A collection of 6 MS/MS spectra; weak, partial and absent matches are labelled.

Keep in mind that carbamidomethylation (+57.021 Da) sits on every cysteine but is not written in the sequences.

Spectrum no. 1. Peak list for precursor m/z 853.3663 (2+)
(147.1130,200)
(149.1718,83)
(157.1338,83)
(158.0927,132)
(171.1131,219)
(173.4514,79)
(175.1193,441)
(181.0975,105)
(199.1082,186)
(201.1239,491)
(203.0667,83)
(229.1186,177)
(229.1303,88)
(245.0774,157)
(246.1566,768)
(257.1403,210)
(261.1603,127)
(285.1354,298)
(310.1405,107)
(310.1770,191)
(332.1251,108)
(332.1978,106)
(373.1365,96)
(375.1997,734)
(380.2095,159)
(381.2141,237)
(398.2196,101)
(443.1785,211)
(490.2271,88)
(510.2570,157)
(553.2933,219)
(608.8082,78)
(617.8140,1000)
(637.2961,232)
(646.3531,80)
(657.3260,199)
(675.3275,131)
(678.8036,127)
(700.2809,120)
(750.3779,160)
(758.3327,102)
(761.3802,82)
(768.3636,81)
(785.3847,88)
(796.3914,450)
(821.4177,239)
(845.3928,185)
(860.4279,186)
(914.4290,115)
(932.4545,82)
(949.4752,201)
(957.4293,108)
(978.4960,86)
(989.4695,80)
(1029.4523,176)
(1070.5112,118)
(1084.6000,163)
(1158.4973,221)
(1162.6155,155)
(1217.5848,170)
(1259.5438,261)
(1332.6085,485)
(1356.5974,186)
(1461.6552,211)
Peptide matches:
1) DSFPTEDEQFEAYK (confidence 99%)
Bonds covered: 12 of 13
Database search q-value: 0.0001
From protein: Phosphoenolpyruvate-protein phosphotransferase (ptsP, D5RFR8)
Precursor neutral mass: 1704.718 Da
Fragment assignments: 147.11: y1, 310.18: y2, 381.21: y3, 510.26: y4, 657.33: y5, 785.38: y6, 914.43: y7, 1029.45: y8, 1158.50: y9, 1259.54: y10, 1356.60: y11, 678.80: y11++, 203.07: b2, 768.36: y6-NH3, 332.13: b3-H2O
Likely also present: DIEDERQAIFDEAR [z=2] - 175.12: y1, 229.12: b2, 246.16: y2, 375.20: y3, 490.23: y4, 637.30: y5, 750.38: y6, 758.33: b6, 821.42: y7, 949.48: y8, 957.43: b8, 1070.51: b9, 1217.58: b10, 1332.61: b11, 1461.66: b12

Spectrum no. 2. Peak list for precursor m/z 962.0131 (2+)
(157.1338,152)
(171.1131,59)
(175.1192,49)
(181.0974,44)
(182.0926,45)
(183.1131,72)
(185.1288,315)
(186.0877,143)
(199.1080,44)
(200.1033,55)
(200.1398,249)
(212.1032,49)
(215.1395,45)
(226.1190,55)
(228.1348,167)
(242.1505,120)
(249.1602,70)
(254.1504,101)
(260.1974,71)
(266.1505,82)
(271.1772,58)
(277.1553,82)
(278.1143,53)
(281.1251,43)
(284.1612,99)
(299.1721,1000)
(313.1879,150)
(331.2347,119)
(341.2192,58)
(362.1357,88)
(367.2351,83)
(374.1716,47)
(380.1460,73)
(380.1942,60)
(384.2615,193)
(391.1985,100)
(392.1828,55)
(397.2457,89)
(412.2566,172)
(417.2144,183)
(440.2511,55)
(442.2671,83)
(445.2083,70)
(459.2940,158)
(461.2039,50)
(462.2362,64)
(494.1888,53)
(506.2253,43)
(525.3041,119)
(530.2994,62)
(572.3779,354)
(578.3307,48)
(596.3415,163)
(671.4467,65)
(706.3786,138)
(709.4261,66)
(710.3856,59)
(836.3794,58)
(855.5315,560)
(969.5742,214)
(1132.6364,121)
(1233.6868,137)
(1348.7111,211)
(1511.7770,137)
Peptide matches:
1) IANLYDTYNPSVLQAIK (confidence 99%)
Bonds covered: 13 of 16
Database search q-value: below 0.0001
From protein: Phosphoenolpyruvate-protein phosphotransferase (ptsP, D5RFR8)
Precursor neutral mass: 1922.012 Da
Fragment assignments: 260.20: y2, 331.23: y3, 459.29: y4, 572.38: y5, 671.45: y6, 855.53: y8, 969.57: y9, 1132.64: y10, 1233.69: y11, 1348.71: y12, 1511.78: y13, 185.13: b2, 299.17: b3, 412.26: b4, 442.27: y4-NH3, 157.13: a2, 271.18: a3, 384.26: a4, 186.09: AN internal, 200.10: QA internal, 200.14: NL-CO internal, 212.10: NP internal, 228.13: NL internal, 242.15: LQ internal, 249.16: LY-CO internal, 266.15: PSV-H2O internal, 277.16: LY internal, 278.11: YN internal, 284.16: PSV internal, 313.19: LQA internal, 341.22: VLQ internal, 362.14: YDT-H2O internal, 380.15: YDT internal, 391.20: NLY internal, 392.18: LYD internal, 397.25: PSVL internal, 462.24: ANLY internal, 494.19: DTYN internal, 506.23: NLYD internal, 525.30: PSVLQ internal, 596.34: PSVLQA internal

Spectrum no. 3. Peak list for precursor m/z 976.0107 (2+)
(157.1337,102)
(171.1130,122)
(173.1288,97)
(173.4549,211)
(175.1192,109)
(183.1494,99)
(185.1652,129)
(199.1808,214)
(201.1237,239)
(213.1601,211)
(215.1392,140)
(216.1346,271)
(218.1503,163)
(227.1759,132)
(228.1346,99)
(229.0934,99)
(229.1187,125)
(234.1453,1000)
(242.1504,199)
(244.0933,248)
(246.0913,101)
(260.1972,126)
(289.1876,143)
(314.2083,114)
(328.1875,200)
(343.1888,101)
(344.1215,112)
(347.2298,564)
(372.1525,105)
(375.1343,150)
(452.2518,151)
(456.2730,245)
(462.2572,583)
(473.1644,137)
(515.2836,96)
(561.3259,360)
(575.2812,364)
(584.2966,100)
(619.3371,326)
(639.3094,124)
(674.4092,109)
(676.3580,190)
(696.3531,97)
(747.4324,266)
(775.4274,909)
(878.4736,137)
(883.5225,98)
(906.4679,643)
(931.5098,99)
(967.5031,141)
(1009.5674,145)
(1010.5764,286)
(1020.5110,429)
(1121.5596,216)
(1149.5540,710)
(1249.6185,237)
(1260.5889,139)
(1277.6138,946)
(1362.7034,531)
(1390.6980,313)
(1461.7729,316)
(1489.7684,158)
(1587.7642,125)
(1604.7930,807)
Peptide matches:
1) RWLYGVMNEQIVDLSK (confidence 99%)
Bonds covered: 13 of 15
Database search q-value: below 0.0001
From protein: Phosphoenolpyruvate-protein phosphotransferase (ptsP, D5RFR8)
Precursor neutral mass: 1950.007 Da
Fragment assignments: 234.15: y2, 347.23: y3, 462.26: y4, 561.33: y5, 674.41: y6, 931.51: y8, 343.19: b2, 456.27: b3, 619.34: b4, 676.36: b5, 775.43: b6, 906.47: b7, 1020.51: b8, 1149.55: b9, 575.28: b9++, 1277.61: b10, 639.31: b10++, 1390.70: b11, 1489.77: b12, 1604.79: b13, 216.13: y2-H2O, 1260.59: b10-NH3, 1587.76: b13-NH3, 747.43: a6, 878.47: a7, 1121.56: a9, 1249.62: a10, 1362.70: a11, 1461.77: a12, 967.50: precursor-NH3++, 173.13: LS-CO internal, 185.17: IV-CO internal, 201.12: LS internal, 213.16: IV internal, 229.12: DL internal, 242.15: QI internal, 244.09: NE internal, 246.09: MN internal, 328.19: IVD internal, 372.15: NEQ internal, 375.13: MNE internal

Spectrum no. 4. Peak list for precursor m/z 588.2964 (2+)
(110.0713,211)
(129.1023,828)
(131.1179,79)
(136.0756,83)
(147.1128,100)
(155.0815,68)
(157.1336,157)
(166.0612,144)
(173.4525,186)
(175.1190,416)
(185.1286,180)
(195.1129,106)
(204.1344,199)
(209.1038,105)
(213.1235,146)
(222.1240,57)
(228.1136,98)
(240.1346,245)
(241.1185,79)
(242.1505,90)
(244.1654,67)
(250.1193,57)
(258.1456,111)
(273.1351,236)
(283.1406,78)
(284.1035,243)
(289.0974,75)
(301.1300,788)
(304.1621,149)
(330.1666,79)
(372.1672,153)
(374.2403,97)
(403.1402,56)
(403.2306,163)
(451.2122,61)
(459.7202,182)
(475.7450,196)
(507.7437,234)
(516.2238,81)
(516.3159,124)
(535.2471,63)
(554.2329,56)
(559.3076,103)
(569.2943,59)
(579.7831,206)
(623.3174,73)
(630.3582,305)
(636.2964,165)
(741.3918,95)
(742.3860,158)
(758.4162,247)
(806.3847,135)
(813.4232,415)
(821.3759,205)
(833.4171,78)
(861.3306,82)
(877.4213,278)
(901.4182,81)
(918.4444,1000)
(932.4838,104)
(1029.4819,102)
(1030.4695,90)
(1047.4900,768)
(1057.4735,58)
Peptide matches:
1) KECQNLVER (confidence 99%)
Bonds covered: 8 of 8
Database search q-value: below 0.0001
From protein: Phosphoenolpyruvate-protein phosphotransferase (ptsP, D5RFR8)
Precursor neutral mass: 1174.578 Da
Fragment assignments: 175.12: y1, 304.16: y2, 403.23: y3, 516.32: y4, 630.36: y5, 758.42: y6, 918.44: y7, 1047.49: y8, 258.15: b2, 741.39: y6-NH3, 901.42: y7-NH3, 451.21: y7-NH3++, 1029.48: y8-H2O, 1030.47: y8-NH3, 240.13: b2-H2O, 241.12: b2-NH3, 579.78: precursor-NH3++, 403.14: CQN internal, 516.22: CQNL internal

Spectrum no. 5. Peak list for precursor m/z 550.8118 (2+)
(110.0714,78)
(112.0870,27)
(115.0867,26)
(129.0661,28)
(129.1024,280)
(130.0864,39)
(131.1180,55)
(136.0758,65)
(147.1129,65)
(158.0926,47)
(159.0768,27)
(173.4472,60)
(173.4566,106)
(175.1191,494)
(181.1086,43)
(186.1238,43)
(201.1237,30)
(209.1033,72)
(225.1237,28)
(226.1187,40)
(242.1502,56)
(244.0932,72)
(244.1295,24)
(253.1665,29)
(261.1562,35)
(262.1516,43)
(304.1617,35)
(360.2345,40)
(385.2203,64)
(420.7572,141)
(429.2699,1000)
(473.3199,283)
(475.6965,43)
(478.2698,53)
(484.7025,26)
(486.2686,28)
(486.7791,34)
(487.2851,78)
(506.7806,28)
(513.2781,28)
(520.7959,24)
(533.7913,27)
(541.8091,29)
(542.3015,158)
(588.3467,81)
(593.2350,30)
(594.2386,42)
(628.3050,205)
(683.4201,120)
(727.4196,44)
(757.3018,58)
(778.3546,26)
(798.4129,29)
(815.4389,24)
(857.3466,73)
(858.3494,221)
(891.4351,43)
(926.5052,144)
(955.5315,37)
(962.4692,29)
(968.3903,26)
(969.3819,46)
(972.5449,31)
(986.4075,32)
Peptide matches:
1) AGDLRDIGKR (confidence 99%)
Bonds covered: 7 of 9
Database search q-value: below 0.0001
From protein: Phosphoenolpyruvate-protein phosphotransferase (ptsP, D5RFR8)
Precursor neutral mass: 1099.609 Da
Fragment assignments: 175.12: y1, 360.23: y3, 473.32: y4, 588.35: y5, 429.27: y7++, 486.78: y8++, 129.07: b2, 244.09: b3, 513.28: b5, 628.31: b6, 798.41: b8, 926.51: b9, 158.09: y1-NH3, 727.42: y6-NH3, 420.76: y7-NH3++, 955.53: y8-NH3, 478.27: y8-NH3++, 506.78: y9-NH3++, 541.81: precursor-H2O++, 542.30: precursor-NH3++, 186.12: GK internal, 385.22: DLR internal, 112.09: imm(R-NH3)

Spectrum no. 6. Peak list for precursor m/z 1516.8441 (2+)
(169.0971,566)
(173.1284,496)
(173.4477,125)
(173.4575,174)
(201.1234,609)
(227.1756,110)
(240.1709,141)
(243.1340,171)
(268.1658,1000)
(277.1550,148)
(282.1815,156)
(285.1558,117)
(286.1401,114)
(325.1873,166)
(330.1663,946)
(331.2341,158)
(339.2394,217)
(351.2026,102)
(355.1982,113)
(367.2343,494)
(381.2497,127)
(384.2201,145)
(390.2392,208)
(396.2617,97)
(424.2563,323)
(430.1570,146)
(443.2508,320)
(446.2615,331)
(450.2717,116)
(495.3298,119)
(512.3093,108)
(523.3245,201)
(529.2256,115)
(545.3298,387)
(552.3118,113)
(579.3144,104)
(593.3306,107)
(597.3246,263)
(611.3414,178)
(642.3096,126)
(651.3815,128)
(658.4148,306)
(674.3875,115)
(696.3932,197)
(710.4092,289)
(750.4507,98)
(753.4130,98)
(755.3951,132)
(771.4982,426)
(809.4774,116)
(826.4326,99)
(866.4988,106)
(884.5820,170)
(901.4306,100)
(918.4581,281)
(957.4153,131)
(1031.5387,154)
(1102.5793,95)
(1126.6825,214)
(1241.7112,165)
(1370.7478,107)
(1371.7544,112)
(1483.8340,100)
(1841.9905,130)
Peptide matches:
1) SLELPAVVGVGAVLDELEDNQILIVDALK (confidence 70%)
2) SLELPAVVGVGAVLDELEDNQILIVDAIK (confidence 25%)
Precursor neutral mass: 3031.674 Da
Fragment assignments, assuming the first: 331.23: y3, 446.26: y4, 545.33: y5, 658.41: y6, 771.50: y7, 884.58: y8, 1126.68: y10, 1241.71: y11, 1370.75: y12, 1483.83: y13, 201.12: b2, 330.17: b3, 443.25: b4, 611.34: b6, 710.41: b7, 809.48: b8, 866.50: b9, 593.33: b6-H2O, 173.13: a2, 169.10: PA internal, 227.18: IL internal, 243.13: LE internal, 268.17: PAV internal, 282.18: LPA internal, 285.16: GVGA internal, 286.14: VDA internal, 367.23: PAVV internal, 381.25: LPAV internal, 424.26: PAVVG internal, 523.32: PAVVGV internal, 1371.75: y12 isotope

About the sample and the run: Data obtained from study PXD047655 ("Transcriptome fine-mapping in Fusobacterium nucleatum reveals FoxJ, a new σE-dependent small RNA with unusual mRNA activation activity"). Taxon: Fusobacterium nucleatum subsp. nucleatum ATCC 23726. The digestion used trypsin. Spectra were acquired by HCD fragmentation; the instrument was Orbitrap Fusion.